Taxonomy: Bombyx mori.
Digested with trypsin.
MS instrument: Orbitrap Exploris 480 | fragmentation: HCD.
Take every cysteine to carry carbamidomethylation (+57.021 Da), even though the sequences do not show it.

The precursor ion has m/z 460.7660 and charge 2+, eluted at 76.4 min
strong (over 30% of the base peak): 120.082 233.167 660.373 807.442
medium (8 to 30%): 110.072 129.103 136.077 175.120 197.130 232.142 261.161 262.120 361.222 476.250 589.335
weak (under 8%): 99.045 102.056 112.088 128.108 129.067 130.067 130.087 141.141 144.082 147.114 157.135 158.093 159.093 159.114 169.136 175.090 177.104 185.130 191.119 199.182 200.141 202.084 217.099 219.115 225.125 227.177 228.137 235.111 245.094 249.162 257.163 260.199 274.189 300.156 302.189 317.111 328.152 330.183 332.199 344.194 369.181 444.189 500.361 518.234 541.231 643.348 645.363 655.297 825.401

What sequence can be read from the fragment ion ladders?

With m/z 460.7660 and charge 2+, the precursor has a neutral mass of 919.517 Da.

The y ladder begins at 19.018 (water plus a proton) and is read from the C-terminus:
y1 175.120: +156.102 = R
y2 274.189: +99.069 = V
y3 361.222: +87.033 = S
y4 476.250: +115.028 = D
y5 589.335: +113.085 = L/I
y6 660.373: +71.038 = A
y7 807.442: +147.069 = F
Spacing between the final y ion and MH+: 113.08 = L/I

Reading the b ions from the N-terminus, with a proton (1.007) as the start:
b2 261.161: +260.154 = possibly F + L/I
b3 332.199: +71.038 = A

Peptide: IFAIDSVR | calculated mass: 919.513 Da. Caveat: nothing in these steps tells L from I.

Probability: 0.99
Interpreted peaks: 175.12 y1, 274.19 y2, 361.22 y3, 476.25 y4, 589.34 y5, 660.37 y6, 807.44 y7, 261.16 b2, 332.20 b3, 158.09 y1-NH3, 257.16 y2-NH3, 344.19 y3-NH3, 643.35 y6-NH3, 233.17 a2, 157.14 internal AI-CO, 185.13 internal AI, 191.12 internal FA-CO, 219.12 internal FA, 300.16 internal AID, 112.09 R-NH3 immonium, 120.08 F immonium